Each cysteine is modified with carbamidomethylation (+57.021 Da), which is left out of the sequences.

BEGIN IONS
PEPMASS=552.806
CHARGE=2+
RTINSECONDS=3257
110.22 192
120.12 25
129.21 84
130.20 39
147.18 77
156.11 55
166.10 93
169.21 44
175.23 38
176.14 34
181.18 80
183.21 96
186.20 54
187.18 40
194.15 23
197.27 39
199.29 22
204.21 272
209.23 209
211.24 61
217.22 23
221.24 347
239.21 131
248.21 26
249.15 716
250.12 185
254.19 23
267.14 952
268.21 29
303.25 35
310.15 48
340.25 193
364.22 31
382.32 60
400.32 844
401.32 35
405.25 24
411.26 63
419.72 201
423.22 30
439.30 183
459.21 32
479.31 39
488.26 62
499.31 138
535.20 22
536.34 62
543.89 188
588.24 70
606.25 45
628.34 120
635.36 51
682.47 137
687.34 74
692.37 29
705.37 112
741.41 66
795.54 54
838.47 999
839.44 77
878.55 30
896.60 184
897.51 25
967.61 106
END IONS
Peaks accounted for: 147.18 y1 +K; 204.21 y2 +G; 303.25 y3 +V; 400.32 y4 +P; 499.31 y5 +V; 628.34 y6 +E; 741.41 y7 +I; 838.47 y8 +P; 419.72 y8++; 488.26 y9++ +H; 267.14 b2 +EH; 364.22 b3 +P; 606.25 b5 +IE; 705.37 b6 +V; 129.21 y1-H2O; 186.20 y2-H2O; 382.32 y4-H2O; 249.15 b2-H2O; 459.21 b4-H2O; 588.24 b5-H2O; 687.34 b6-H2O; 239.21 a2; 543.89 p-H2O++; 110.22 imm(H); 401.32 y4 iso1; 839.44 y8 iso1
Plausible peptides:
- EHPIEVPVGK, 99%
PTMs: none
Explained intensity: 67%
Cleavages seen: 9 of 9
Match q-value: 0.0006

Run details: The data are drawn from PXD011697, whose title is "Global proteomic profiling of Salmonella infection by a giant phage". Taxon: Salmonella phage SPN3US. The sample: material: cells; medium: M9CA medium with glucose. Proteins were subjected to digestion with trypsin. The mass spectrometer used for acquisition was Orbitrap Fusion Lumos. Fragment tolerance: 0.5 m/z.